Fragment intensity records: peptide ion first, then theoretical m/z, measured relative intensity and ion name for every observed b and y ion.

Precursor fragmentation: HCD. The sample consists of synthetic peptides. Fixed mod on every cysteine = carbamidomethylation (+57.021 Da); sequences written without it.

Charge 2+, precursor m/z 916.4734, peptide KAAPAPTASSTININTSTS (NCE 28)
[200.139,180] [b2] | [207.098,340] [y2] | [271.176,470] [b3] | [294.130,190] [y3] | [395.177,190] [y4] |
[439.266,849] [b5] | [509.220,360] [y5] | [548.803,170] [b12^2] | [605.825,899] [b13^2] | [637.367,120] [b7] |
[662.367,849] [b14^2] | [708.404,380] [b8] | [719.388,390] [b15^2] | [736.347,100] [y7] | [769.912,999] [b16^2] |
[795.436,380] [b9] | [813.428,100] [b17^2] | [882.468,150] [b10] | [983.516,380] [b11] | [1096.600,959] [b12] |
[1210.643,569] [b13] | [1323.727,829] [b14] | [1393.681,100] [y14] | [1437.770,160] [b15]

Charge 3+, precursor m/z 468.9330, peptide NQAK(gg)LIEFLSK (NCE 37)
[147.113,350] [y1] | [234.145,999] [y2] | [243.109,509] [b2] | [278.646,20] [b4^2] | [314.146,210] [b3] |
[347.229,450] [y3] | [494.297,509] [y4] | [556.284,70] [b4] | [623.340,689] [y5] | [669.368,50] [b5] |
[736.424,330] [y6] | [849.508,200] [y7]

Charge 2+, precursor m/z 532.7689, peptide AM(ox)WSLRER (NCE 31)
[175.119,999] [y1] | [219.080,370] [b2] | [287.177,50] [y4^2] | [304.162,170] [y2] | [330.693,90] [y5^2] |
[405.159,80] [b3] | [423.733,559] [y6^2] | [460.263,40] [y3] | [497.250,110] [y7^2] | [573.347,40] [y4] |
[660.379,210] [y5] | [761.376,30] [b6] | [846.458,210] [y6] | [890.419,200] [b7]

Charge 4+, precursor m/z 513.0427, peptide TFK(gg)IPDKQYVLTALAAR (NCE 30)
[175.119,180] [y1] | [215.642,110] [y4^2] | [246.134,10] [b3^2] | [246.156,170] [y2] | [249.123,200] [b2] |
[251.161,30] [y5^2] | [301.685,60] [y6^2] | [302.676,20] [b4^2] | [317.193,929] [y3] | [358.227,10] [y7^2] |
[412.552,10] [b9^3] | [430.277,989] [y4] | [491.261,320] [b3] | [501.314,889] [y5] | [516.952,20] [b12^3] |
[520.303,10] [y14^3] | [536.793,90] [b8^2] | [602.362,999] [y6] | [604.345,539] [b4] | [618.325,350] [b9^2] |
[667.859,270] [b10^2] | [674.883,20] [y12^2] | [701.398,30] [b5] | [715.446,290] [y7] | [723.409,50] [y13^2] |
[724.401,90] [b11^2] | [774.925,30] [b12^2] | [810.443,30] [b13^2] | [944.520,20] [b7] | [977.578,10] [y9] |
[1072.579,40] [b8] | [1235.642,20] [b9] | [1334.710,10] [b10]

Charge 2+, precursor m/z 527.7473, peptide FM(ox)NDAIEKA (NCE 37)
[218.150,999] [y2] | [295.111,463] [b2] | [347.193,487] [y3] | [409.154,73] [b3] | [454.213,49] [y8^2] |
[460.277,195] [y4] | [524.181,219] [b4] | [531.314,219] [y5] | [595.218,146] [b5] | [646.341,97] [y6] |
[760.384,317] [y7] | [907.419,122] [y8]